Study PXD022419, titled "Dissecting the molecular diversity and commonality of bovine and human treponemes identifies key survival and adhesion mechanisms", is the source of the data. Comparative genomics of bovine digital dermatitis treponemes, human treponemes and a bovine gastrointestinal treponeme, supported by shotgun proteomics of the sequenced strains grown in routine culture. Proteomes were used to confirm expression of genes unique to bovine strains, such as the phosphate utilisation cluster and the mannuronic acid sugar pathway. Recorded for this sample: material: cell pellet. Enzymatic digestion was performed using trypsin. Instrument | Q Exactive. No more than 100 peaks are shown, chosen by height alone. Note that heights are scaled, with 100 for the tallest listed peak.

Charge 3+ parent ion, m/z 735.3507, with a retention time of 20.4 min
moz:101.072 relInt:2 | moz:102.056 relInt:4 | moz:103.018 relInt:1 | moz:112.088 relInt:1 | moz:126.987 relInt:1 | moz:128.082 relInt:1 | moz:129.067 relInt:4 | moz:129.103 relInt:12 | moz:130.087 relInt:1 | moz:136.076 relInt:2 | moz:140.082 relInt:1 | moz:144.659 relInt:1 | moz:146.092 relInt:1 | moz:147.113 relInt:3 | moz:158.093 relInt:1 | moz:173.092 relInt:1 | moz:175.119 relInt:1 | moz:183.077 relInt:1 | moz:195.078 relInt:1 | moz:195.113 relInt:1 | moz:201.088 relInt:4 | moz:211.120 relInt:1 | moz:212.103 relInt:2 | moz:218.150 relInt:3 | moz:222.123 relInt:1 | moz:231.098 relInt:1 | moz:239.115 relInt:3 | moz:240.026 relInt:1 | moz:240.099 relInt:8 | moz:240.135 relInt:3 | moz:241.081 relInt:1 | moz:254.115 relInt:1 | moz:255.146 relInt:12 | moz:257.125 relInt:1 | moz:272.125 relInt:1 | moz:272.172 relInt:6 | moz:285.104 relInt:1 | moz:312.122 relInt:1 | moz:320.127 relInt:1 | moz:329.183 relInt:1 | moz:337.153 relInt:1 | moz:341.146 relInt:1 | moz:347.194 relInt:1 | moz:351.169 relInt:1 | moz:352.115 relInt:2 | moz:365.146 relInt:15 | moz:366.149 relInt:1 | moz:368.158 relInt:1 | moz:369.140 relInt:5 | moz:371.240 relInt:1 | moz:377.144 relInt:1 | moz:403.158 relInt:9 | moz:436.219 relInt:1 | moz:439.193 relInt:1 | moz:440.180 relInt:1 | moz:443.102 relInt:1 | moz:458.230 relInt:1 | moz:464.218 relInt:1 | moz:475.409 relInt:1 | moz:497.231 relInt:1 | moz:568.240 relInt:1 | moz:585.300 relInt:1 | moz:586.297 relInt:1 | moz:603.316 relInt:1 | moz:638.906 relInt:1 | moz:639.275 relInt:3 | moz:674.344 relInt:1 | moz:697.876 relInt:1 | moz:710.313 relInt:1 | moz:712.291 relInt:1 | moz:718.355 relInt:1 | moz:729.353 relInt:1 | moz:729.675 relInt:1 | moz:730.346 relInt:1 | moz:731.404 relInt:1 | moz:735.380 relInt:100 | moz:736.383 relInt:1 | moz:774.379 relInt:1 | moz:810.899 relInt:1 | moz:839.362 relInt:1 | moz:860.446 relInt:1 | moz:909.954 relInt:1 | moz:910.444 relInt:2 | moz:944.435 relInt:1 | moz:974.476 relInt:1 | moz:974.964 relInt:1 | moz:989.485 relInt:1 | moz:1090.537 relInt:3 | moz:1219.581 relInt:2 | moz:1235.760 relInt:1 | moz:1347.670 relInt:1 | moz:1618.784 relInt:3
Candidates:
  QQEAEAAEKETEEKQQEAK | 0.99
Mods: none | Chemical formula: C89H146N26O39 | Calculated monoisotopic mass: 2203.0240 Da | Cleavages seen: 14 of 18 | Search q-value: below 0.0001 | Observed mass: 2203.030 Da
Ions assigned:
  129.103 y1-H2O
  240.099 b2-NH3
  369.140 b3-NH3
  102.056 immonium E
  1090.537 y9
  218.150 y2
  639.275 b6-H2O
  239.115 b2-H2O
  1618.784 y14
  147.113 y1
  1219.581 y10
  101.072 a1
  585.300 y5-H2O
  774.379 y13²⁺
  839.362 b8-H2O
  860.446 y7
  439.193 b4-H2O
  710.313 b7-H2O
  729.675 p-NH3³⁺
  1347.670 y11
  272.125 int(AEA)
  368.158 b3-H2O
  329.183 y3-H2O
  730.346 y12-NH3²⁺
  130.087 y1-NH3
  568.240 b5-H2O
  729.353 p-H2O³⁺
  347.194 y3
  674.344 y11²⁺
  909.954 y16²⁺
  257.125 b2
  458.230 y4-NH3
  989.485 y8
  731.404 y6
  974.476 y17²⁺
  603.316 y5
  440.180 b4-NH3
  254.115 int(AEA-H2O)